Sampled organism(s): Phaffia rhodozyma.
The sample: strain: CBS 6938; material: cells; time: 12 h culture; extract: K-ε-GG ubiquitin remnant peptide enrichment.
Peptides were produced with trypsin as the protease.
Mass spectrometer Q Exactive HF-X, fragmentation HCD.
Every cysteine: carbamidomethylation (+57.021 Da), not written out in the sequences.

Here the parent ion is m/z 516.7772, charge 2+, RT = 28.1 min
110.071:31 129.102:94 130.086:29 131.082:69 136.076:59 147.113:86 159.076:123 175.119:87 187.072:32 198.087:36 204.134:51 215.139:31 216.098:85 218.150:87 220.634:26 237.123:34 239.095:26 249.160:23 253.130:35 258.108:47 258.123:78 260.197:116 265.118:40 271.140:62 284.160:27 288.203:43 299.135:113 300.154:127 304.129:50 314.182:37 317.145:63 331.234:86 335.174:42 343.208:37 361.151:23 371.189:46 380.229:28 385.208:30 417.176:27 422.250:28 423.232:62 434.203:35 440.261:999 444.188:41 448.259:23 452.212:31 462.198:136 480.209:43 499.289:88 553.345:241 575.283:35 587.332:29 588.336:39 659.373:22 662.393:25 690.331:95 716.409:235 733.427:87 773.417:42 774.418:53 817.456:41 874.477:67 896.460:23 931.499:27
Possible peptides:
1. TGGTYIPPAR (prob. 99%)
Formula: C46H73N13O14 | Precursor mass error: -0.1 ppm | Precursor neutral mass: 1031.540 Da | Order not fixed by the main ion series: P8-A9
Ion assignments: 175.119 y1+, 343.208 y3+, 440.261 y4+, 553.345 y5+, 716.409 y6+, 817.456 y7+, 874.477 y8+, 931.499 y9+, 159.076 b2+, 216.098 b3+, 317.145 b4+, 480.209 b5+, 422.250 y4-H2O+, 423.232 y4-NH3+, 198.087 b3-H2O+, 299.135 b4-H2O+, 462.198 b5-H2O+, 575.283 b6-H2O+, 131.082 a2+, 452.212 a5+, 237.123 TY-CO internal, 265.118 TY internal, 136.076 immonium Y